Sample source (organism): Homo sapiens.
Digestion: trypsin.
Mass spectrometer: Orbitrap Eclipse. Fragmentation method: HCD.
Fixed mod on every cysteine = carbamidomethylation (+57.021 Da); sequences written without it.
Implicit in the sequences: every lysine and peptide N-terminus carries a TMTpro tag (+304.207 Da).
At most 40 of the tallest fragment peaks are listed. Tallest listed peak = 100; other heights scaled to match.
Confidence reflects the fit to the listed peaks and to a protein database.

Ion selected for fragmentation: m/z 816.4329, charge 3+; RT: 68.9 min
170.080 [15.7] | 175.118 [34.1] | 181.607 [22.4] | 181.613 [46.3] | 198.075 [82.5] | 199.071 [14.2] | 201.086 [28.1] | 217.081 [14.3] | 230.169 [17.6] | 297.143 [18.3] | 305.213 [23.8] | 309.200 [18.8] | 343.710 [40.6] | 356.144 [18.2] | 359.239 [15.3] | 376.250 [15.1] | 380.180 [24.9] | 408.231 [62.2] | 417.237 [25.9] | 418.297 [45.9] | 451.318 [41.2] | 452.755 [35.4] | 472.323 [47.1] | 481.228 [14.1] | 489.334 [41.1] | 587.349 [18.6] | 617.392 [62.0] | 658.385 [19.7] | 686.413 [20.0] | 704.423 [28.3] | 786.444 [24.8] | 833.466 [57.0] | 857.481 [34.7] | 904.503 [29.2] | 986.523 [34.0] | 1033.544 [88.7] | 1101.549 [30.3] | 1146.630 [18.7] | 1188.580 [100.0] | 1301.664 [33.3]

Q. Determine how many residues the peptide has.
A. Residue count: 20.

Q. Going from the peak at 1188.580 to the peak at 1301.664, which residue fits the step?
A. A residue mass of 113.084, that of leucine or isoleucine (L/I), matches the observed gap of 113.084.

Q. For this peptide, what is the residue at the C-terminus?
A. Arginine (R).

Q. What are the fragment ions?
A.
ion	m/z
y1 +R	175.12
y3 +AL	359.24
y4 +L	472.32
y5 +D	587.35
y6 +A	658.39
y7 +Q	786.44
y8 +A	857.48
y9 +E	986.52
y10 +D	1101.55
y11 +S	1188.58
y12 +I	1301.66
b1 +I	418.30
b2 +A	489.33
b3 +Q	617.39
b4 +S	704.42
b5 +E	833.47
b6 +A	904.50
b7 +E	1033.54
b8 +L	1146.63
b4-H2O	686.41
internal-SE-H2O	199.07
internal-EA	201.09
internal-SE	217.08
whole tag	305.21

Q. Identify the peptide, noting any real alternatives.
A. IAQSEAELISDEAQADLALR
Estimated probability: 99%

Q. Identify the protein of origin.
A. Unconventional myosin-VI (MYO6, Q9UM54), residues 1016 to 1035.

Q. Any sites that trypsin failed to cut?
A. Missed cleavages: none.

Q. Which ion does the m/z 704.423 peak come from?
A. m/z 704.423, ion b4, the first 4 residues (IAQS), charge 1+.